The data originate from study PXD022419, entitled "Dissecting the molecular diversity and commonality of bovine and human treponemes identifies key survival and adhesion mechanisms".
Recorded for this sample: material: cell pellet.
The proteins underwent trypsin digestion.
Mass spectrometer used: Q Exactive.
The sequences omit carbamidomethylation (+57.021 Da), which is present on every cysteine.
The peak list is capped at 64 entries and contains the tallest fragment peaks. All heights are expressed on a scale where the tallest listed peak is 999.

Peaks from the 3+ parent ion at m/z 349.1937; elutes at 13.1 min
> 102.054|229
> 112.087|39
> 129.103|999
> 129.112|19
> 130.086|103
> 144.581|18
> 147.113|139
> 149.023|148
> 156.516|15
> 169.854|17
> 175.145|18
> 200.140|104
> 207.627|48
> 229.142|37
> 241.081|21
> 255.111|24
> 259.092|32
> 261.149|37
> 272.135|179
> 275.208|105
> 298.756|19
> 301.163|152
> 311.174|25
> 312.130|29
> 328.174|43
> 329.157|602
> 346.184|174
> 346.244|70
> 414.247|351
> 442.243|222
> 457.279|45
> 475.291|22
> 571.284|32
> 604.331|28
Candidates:
- RDGIEEAKK, probability 99%
Modified residues: none
Intensity explained: 86%
Backbone bonds with an ion: 7 of 8
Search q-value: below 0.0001
Measured neutral mass: 1044.559 Da
Residues whose order the peaks leave open: R1-D2
Labelled peaks: 102.054 imm(E), 112.087 imm(R-NH3), 129.103 y1-H2O, 129.112 a1, 130.086 y1-NH3, 147.113 y1, 200.140 internal-AK, 229.142 y4-H2O^2+, 241.081 internal-EE-H2O, 255.111 b2-NH3, 259.092 internal-EE, 272.135 b2, 275.208 y2, 301.163 a3, 312.130 b3-NH3, 329.157 b3, 346.244 y3, 414.247 a4, 442.243 b4, 457.279 y4-H2O, 475.291 y4, 571.284 b5, 604.331 y5